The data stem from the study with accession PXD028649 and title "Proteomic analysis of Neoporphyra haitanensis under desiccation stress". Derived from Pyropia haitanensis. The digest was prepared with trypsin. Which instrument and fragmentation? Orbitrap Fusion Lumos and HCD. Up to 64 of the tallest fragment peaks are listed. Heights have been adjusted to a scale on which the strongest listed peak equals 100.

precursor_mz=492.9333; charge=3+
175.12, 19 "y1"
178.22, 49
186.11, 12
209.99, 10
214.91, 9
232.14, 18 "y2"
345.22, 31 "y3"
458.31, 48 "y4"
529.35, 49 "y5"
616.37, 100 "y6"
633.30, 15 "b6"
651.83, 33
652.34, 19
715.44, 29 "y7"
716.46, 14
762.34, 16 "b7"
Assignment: FTQANAEVSALLGR, very strong, 99%
Modified residues: none
Theoretical neutral mass: 1475.7732 Da
Precursor mass error: +3.3 ppm
Share of listed intensity explained: 69%
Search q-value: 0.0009
From protein: Uncharacterized protein (I4F81_006437, A0ACC3C0N1)
Location: 344-357
Measured neutral mass: 1475.778 Da
Stretches of unproven order: F1-A6